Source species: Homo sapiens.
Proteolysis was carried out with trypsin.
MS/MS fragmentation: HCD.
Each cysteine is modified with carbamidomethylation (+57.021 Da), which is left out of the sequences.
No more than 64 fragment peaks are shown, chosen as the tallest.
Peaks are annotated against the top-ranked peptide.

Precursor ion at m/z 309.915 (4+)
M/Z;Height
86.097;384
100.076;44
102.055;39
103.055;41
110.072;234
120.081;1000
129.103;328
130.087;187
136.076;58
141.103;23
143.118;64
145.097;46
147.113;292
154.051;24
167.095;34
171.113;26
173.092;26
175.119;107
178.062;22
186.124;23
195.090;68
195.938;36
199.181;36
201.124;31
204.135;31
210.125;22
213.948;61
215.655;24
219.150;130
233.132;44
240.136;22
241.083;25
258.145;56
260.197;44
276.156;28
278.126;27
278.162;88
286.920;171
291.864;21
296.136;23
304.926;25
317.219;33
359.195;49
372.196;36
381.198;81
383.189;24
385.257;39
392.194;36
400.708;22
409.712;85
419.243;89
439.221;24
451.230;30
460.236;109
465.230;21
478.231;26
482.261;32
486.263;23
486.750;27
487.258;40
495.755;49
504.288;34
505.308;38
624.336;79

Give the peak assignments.
102.055 imm(E), 110.072 imm(H), 120.081 imm(F), 129.103 y1-H2O+, 130.087 y1-NH3+, 136.076 imm(Y), 143.118 VA-CO internal, 145.097 AT-CO internal, 147.113 y1+, 167.095 GH-CO internal, 171.113 VA internal, 173.092 AT internal, 186.124 GK internal, 195.090 GH internal, 219.150 a2+, 258.145 y2-H2O+, 276.156 y2+, 278.126 TGH-H2O internal, 296.136 TGH internal, 372.196 y6-H2O++, 381.198 y6++, 400.708 y7-H2O++, 409.712 y7++, 439.221 y3+, 451.230 y8-H2O++, 460.236 y8++, 478.231 GKYE internal, 486.750 y9-H2O++, 495.755 y9++, 624.336 y5+

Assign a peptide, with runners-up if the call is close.
* FVATGHGKYEK, high, 99%

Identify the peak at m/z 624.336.
The peak at m/z 624.336 is y5+: the last 5 residues (GKYEK), charge 1+.